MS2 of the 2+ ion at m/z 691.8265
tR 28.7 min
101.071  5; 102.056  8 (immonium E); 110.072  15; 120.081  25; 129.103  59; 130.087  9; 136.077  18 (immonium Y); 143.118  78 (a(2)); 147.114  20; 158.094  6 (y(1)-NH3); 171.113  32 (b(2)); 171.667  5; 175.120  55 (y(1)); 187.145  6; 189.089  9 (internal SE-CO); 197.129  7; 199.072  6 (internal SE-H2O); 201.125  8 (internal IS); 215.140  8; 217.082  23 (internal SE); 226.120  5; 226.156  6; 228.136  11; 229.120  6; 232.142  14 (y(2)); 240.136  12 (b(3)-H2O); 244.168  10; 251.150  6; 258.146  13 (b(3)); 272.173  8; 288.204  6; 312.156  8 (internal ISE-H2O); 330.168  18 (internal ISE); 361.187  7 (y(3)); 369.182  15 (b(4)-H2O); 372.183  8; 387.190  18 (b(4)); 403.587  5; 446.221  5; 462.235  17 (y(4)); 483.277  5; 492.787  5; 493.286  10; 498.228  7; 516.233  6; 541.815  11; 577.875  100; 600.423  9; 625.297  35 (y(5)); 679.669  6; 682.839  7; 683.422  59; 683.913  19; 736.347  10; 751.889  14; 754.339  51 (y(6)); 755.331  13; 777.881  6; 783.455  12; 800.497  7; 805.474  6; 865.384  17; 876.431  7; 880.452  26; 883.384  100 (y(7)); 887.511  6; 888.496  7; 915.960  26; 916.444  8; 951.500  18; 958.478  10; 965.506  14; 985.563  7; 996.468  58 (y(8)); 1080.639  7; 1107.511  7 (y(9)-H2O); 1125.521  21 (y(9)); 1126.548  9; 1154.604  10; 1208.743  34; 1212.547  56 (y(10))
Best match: GISELEEYTEGR
How sure: 99%
Alternatives: -
Precursor mass error: +1.7 ppm
Backbone bonds with an ion: 10 of 11
Protein: DNA polymerase I (polA, A0A1M6FAG6)
Residues: 154-165
Order not shown by the fragments: G1-I2

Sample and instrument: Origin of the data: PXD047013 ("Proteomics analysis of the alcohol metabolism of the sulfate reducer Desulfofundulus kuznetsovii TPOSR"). Organism of origin: Desulfofundulus sp. TPOSR. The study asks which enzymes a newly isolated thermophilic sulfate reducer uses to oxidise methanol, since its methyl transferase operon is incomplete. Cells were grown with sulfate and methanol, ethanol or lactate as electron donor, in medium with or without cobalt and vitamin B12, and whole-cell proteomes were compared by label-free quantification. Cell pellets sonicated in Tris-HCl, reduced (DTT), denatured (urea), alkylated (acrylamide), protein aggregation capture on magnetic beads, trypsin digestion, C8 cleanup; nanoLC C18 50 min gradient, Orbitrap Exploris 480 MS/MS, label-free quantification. The sample: strain: TPOSR (DSM 110707); genome: GCF_011393055.1; material: cells; treatment: lactate (20 mM) as electron donor; time: mid-exponential phase. Peptides were generated by digestion with trypsin. Instrument: Orbitrap Exploris 480; fragmentation: HCD.